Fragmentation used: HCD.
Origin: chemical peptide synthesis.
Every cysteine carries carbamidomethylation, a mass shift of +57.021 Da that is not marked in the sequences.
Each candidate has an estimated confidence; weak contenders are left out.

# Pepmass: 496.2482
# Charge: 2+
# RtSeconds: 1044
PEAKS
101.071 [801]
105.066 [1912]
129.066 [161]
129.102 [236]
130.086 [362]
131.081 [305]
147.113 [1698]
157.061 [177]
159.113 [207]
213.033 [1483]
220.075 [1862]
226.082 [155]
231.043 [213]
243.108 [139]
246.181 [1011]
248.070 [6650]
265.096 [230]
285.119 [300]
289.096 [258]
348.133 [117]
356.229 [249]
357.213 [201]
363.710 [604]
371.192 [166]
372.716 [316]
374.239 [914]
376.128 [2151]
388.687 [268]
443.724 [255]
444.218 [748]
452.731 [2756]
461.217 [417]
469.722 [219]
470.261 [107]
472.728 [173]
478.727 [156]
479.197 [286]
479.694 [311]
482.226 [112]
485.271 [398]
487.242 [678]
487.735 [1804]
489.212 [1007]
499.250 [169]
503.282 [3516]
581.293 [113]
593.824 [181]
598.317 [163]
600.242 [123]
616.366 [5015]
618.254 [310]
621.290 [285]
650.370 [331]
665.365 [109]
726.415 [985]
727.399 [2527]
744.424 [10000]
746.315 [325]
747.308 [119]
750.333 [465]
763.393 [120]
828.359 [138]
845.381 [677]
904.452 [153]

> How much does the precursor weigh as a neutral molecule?
Neutral mass: 990.482 Da; formula: (m/z − 1.00728) × 2.

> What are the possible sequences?
SCQIEQVK [99%]

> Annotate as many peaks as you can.
744.424 y6+, 248.070 b2+, 616.366 y5+, 503.282 y4+, 452.731 y7++, 727.399 y6-NH3+, 376.128 b3+, 220.075 a2+, 487.735 precursor-NH3++, 147.113 y1+, 246.181 y2+, 489.212 b4+, 726.415 y6-H2O+, 374.239 y3+, 101.071 imm(Q), 444.218 y7-NH3++, 487.242 precursor-H2O++, 845.381 b7+, 363.710 y6-H2O++, 461.217 a4+, 485.271 y4-H2O+, 130.086 y1-NH3+, 746.315 b6+, 372.716 y6++, 618.254 b5+, 289.096 int(CQ), 443.724 y7-H2O++, 356.229 y3-H2O+, 129.102 y1-H2O+, 357.213 y3-NH3+, 499.250 int(QIEQ), 371.192 int(QIE), 904.452 y7+, 828.359 b7-NH3+, 600.242 b5-H2O+, 348.133 a3+, 470.261 int(IEQV)

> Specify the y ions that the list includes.
y1, y2, y3, y4, y5, y6 and y7.